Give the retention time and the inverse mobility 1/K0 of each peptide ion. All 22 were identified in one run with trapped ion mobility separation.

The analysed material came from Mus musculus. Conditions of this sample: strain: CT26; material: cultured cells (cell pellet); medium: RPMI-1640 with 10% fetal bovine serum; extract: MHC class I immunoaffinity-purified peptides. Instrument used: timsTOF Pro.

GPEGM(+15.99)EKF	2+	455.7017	12.4	0.788
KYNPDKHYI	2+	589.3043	9.0	0.921
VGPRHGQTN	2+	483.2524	3.3	0.824
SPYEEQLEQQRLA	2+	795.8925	17.1	1.062
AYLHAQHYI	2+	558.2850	13.2	0.938
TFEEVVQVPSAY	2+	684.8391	25.1	0.981
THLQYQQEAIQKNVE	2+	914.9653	13.2	1.151
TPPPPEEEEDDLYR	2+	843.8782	16.2	1.116
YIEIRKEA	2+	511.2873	9.6	0.873
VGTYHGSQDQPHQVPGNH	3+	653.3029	10.8	0.918
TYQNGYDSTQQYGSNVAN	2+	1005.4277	15.4	1.168
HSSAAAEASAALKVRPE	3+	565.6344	13.3	0.932
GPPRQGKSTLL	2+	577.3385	12.4	0.946
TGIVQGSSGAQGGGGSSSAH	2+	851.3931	9.9	1.071
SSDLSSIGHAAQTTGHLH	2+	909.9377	16.1	1.158
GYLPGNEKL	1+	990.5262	16.4	0.994
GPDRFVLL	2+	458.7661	23.1	0.840
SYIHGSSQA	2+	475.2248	0.1	0.822
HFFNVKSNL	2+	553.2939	17.2	0.911
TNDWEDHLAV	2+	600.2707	20.5	0.916
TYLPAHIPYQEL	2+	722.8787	23.3	1.036
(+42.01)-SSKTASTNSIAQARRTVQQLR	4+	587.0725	14.8	0.866